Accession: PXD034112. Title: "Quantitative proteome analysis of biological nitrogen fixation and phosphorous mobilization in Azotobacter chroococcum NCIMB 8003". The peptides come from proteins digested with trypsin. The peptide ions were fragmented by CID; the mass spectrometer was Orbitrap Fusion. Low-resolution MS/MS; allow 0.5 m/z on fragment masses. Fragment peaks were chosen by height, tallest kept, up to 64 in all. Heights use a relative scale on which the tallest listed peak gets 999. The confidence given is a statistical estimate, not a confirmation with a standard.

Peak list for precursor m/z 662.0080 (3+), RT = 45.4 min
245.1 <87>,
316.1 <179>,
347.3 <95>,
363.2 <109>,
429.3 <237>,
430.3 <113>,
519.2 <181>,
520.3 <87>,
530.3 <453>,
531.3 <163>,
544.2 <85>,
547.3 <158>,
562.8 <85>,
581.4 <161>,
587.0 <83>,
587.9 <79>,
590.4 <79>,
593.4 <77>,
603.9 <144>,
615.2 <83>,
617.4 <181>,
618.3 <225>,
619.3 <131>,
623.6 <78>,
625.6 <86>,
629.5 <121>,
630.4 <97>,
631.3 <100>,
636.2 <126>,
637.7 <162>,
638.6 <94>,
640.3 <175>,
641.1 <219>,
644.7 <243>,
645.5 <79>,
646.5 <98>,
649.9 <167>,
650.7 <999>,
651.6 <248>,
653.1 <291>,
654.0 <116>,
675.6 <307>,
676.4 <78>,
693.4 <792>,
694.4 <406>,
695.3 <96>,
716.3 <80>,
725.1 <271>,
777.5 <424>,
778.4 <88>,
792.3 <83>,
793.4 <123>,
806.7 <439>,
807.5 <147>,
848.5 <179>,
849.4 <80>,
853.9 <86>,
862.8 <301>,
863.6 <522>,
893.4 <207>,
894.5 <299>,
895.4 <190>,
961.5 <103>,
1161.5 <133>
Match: QMIYVKDENGLYTANPK
Confidence in the match: fairly confident
Alternatives: none
Formula: C88H138N22O28S
Error: +12.6 ppm
Matched intensity: 32%
Bonds covered: 7 of 16
Marked peaks:
y6: 693.4
y5: 530.3
y14^2: 806.7
y6+i: 694.4
y12^2: 675.6
y15^2: 862.8
y13^2: 725.1
y4: 429.3
b5-18: 617.4
b4-17: 519.2
y5+i: 531.3
b11^2: 646.5
y6^2: 347.3